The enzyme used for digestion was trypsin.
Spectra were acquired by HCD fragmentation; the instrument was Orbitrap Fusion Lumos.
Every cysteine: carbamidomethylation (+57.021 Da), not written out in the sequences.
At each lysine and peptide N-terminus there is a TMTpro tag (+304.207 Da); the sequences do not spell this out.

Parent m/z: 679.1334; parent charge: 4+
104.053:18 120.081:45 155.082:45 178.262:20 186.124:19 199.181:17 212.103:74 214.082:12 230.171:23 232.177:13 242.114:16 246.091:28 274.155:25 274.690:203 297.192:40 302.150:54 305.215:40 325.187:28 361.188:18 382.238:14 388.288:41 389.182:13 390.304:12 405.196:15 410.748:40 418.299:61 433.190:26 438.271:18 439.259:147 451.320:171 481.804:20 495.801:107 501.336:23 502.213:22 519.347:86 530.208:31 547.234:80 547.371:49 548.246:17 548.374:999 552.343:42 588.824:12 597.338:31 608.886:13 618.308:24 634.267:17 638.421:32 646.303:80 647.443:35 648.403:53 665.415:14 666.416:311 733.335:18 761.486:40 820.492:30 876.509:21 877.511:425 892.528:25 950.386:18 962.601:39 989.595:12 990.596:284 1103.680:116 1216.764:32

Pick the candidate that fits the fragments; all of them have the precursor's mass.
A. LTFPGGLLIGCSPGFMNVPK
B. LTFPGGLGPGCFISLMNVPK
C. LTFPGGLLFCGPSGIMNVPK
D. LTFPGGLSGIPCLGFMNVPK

A. Totals of matched b and y ions: 15 for A, 12 for B, 13 for C and 12 for D.

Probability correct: 99%
Assigned peaks:
- y2, 548.37
- b6, 877.51
- b3, 666.42
- b7, 990.60
- y2(2+), 274.69
- y1, 451.32
- b8, 1103.68
- b2, 519.35
- internal-PGFMN, 547.23
- internal-PGFMNV, 646.30
- internal-PGG, 212.10
- b1, 418.30
- internal-FPG, 302.15
- b3-H2O, 648.40
- internal-PG, 155.08
- imm. F, 120.08
- intact tag, 305.22
- y4, 761.49
- a7, 962.60
- y3, 647.44
- b9, 1216.76
- a3, 638.42
- y8(2+), 597.34
- b5, 820.49
- internal-MN, 246.09
- internal-PGGL, 325.19
- internal-PGFM, 433.19
- y5, 892.53
- b2-H2O, 501.34
- internal-PGGLL, 438.27
- imm. M, 104.05
- internal-SPG, 242.11
- internal-SPGF, 389.18
- y8-NH3(2+), 588.82
- a1, 390.30